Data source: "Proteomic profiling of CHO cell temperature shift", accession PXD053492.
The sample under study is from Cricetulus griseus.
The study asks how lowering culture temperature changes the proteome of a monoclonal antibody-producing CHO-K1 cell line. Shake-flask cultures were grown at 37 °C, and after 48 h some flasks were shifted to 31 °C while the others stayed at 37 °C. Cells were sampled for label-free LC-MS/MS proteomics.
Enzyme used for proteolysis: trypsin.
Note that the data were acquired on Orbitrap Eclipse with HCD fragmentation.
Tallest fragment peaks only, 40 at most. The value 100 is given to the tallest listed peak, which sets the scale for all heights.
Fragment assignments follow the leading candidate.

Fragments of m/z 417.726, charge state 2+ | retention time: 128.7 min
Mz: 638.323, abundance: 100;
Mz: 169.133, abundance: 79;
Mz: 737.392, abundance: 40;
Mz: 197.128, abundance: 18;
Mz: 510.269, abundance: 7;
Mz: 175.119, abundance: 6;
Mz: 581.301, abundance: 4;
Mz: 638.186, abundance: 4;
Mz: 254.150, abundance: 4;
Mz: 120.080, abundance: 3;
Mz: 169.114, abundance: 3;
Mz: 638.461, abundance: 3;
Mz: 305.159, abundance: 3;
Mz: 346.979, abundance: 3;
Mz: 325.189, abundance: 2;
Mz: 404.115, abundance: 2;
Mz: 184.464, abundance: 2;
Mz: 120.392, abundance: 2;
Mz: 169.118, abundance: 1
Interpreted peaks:
120.080 → imm F
169.133 → a(2)
175.119 → y(1)
197.128 → b(2)
254.150 → b(3)
305.159 → y(2)-NH3
325.189 → b(4)
510.269 → y(4)
581.301 → y(5)
638.323 → y(6)
737.392 → y(7)
Proposed peptide: PVGASTFR
Chance of being right: 99%
Modifications: none | Monoisotopic mass: 833.4396 Da | Bond coverage: 5 of 7 | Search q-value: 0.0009 | Observed mass: 833.437 Da | Termini: one end was not made by the enzyme | Order not shown by the fragments: S5-F7